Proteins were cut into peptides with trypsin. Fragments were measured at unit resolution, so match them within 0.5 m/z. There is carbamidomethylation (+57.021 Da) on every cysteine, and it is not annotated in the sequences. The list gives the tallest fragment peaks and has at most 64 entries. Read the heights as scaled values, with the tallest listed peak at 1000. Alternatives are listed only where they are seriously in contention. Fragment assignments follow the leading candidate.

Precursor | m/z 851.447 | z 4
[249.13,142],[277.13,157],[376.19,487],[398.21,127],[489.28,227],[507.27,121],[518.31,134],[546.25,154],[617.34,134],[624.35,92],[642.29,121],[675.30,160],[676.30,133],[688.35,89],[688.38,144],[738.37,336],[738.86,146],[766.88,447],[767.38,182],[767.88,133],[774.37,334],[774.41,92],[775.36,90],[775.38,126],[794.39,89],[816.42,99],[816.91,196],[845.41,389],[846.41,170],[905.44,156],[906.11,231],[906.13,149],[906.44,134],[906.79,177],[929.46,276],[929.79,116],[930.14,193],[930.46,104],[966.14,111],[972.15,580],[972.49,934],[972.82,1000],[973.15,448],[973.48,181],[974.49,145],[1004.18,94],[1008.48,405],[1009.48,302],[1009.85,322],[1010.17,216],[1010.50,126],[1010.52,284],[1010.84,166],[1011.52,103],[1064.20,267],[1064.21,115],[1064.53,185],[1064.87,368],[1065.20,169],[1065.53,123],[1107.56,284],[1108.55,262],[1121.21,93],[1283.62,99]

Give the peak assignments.
y4 (546.25), y5 +E (675.30), y6 +V (774.37), y7 +A (845.41), y8 +Y (1008.48), y9 +V (1107.56), y13(2+) (738.37), y14(2+) +G (766.88), y15(2+) +V (816.42), y26(3+) (906.11), y29(3+) +GAA (972.49), y30(3+) +L (1009.85), y31(3+) +Y (1064.53), b3 +VLY (376.19), b4 +L (489.28), b6 +GA (617.34), b7 +A (688.38), y7+i (846.41), y8+i (1009.48)

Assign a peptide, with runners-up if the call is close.
1. VLYLGAASGTTVSHVSDIVGPTGIVYAVEFSHR, probability 0.99

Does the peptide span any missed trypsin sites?
The peptide contains none.

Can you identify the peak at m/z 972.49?
m/z 972.49 is due to y29(3+), that is, the last 29 residues (GAASGTTVSHVSDIVGPTGIVYAVEFSHR), charge 3+.